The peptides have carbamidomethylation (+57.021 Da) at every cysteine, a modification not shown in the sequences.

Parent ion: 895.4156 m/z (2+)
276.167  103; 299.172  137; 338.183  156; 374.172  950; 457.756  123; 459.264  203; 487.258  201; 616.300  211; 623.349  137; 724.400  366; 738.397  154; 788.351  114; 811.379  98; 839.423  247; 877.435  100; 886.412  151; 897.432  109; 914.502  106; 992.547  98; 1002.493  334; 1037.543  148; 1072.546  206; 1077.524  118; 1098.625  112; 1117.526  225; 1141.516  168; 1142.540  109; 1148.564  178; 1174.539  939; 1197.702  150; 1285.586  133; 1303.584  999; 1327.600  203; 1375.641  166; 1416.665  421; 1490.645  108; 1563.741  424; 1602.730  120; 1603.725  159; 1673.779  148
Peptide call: PEFIEGDYDTSFLTR
Confidence: 0.99
PTMs: none | Calculated mass: 1788.8206 Da | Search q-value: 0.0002
Annotation:
ion	m/z
y(11)+	1303.584
b(3)+	374.172
y(10)+	1174.539
y(13)+	1563.741
y(12)+	1416.665
y(6)+	724.400
y(8)+	1002.493
y(7)+	839.423
y(9)+	1117.526
b(5)+	616.300
a(4)+	459.264
b(4)+	487.258
precursor-H2O++	886.412
y(5)+	623.349
y(11)-H2O+	1285.586
b(7)+	788.351
y(2)+	276.167

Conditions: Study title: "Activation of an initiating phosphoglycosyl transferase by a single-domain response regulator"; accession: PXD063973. The sample was taken from Myxococcus xanthus DK 1622. The sample: strain: DK1622 background; material: cells. Digestion was done with trypsin. How were the spectra acquired? On Orbitrap Exploris 480, using HCD.